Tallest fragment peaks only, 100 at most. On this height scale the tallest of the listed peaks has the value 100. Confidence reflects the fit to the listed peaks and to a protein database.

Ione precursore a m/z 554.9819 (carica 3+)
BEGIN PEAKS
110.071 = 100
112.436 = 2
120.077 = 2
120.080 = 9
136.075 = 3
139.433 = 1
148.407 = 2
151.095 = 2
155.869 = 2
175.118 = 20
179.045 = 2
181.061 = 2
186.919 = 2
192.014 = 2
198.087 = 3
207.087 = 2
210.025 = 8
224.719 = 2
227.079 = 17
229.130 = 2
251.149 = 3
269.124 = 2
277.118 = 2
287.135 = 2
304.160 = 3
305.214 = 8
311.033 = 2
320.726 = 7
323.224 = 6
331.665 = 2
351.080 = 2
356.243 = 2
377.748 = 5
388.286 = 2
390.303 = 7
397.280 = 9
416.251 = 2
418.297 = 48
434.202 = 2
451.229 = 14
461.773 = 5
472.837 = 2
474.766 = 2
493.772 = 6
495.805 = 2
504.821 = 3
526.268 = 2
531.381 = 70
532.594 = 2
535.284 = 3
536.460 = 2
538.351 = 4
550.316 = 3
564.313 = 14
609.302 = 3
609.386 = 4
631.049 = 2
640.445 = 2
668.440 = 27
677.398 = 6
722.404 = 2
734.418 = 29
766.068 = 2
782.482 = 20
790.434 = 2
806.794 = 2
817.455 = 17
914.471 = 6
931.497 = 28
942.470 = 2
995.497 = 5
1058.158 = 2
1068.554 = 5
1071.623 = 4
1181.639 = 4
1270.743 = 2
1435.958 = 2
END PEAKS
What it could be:
1) (tmtpro)-ILHNM(ox)GLLFER [0.99]
Modified residues: a TMTpro tag on the N-terminus and oxidation on M5
Elemental formula: C69[13C]7H124N18[15N]2O19S
Calculated mass: 1661.9248 Da
Matched intensity: 75%
Backbone bonds with an ion: 10 of 10
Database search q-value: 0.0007
Neutral mass: 1661.924 Da
Assigned peaks: [(110.071, "H immonium"), (120.080, "F immonium"), (175.118, "y1"), (251.149, "internal LH"), (277.118, "internal FE"), (287.135, "y2-NH3"), (304.160, "y2"), (305.214, "whole tag"), (390.303, "a1"), (418.297, "b1"), (434.202, "y3-NH3"), (451.229, "y3"), (493.772, "b6(2+)"), (531.381, "b2"), (550.316, "b7(2+)"), (564.313, "y4"), (640.445, "a3"), (668.440, "b3"), (677.398, "y5"), (734.418, "y6"), (782.482, "b4"), (817.455, "y7-CH4SO"), (931.497, "y8-CH4SO"), (995.497, "y8"), (1068.554, "y9-CH4SO"), (1181.639, "y10-CH4SO")]

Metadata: Proteins were cut into peptides with trypsin. Source instrument: Orbitrap Exploris 480. Peaks come from MaxQuant's processed lists, in which most multiply charged fragments are given as 1+.